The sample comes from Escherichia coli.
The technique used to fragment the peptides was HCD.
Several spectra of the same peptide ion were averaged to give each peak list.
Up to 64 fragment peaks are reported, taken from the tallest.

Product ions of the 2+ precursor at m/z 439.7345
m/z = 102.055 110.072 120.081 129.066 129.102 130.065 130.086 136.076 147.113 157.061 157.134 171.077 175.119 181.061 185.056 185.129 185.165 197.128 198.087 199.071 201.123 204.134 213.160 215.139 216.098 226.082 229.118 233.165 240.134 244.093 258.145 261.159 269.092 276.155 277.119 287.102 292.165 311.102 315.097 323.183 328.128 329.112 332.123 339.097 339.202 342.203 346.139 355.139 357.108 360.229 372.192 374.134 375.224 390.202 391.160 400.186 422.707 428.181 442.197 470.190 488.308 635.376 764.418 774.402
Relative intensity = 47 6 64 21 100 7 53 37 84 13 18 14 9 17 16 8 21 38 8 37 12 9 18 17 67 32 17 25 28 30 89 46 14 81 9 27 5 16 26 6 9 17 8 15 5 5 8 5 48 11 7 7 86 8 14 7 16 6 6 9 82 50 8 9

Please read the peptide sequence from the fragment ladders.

The precursor's neutral mass is 877.454 Da, given m/z 439.7345 and charge 2+.

y ladder, starting at 19.018 for water plus a proton, read from the C-terminus:
y1 147.113: +128.095 = K
y2 276.155: +129.042 = E
y3 375.224: +99.069 = V
y4 488.308: +113.084 = L/I
y5 635.376: +147.068 = F
y6 764.418: +129.042 = E
Interval from the last y ion to the full peptide (MH+): 114.04 = N

The b series is read from the N-terminus and starts from a proton (1.007):
b2 244.093: +243.086 = a gap (could be D + Q, or E + N, or G + W, in either order)
b3 391.160: +147.067 = F

The match is NEFLVEK (calculated mass 877.455 Da). The masses do not tell L from I, so that choice is not read from the ladders.

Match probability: 99%
Ions assigned:
m/z 129.102: y1-H2O
m/z 258.145: y2-H2O
m/z 375.224: y3
m/z 147.113: y1
m/z 488.308: y4
m/z 276.155: y2
m/z 216.098: a2
m/z 120.081: immonium F
m/z 130.086: y1-NH3
m/z 635.376: y5
m/z 102.055: immonium E
m/z 261.159: internal FL
m/z 226.082: b2-H2O
m/z 244.093: b2
m/z 233.165: internal FL-CO
m/z 185.165: internal LV-CO
m/z 213.160: internal LV
m/z 229.118: internal VE
m/z 391.160: b3
m/z 201.123: internal VE-CO
m/z 360.229: internal FLV
m/z 277.119: internal EF
m/z 390.202: internal EFL
m/z 764.418: y6
m/z 372.192: internal EFL-H2O
m/z 374.134: b3-NH3
m/z 342.203: internal LVE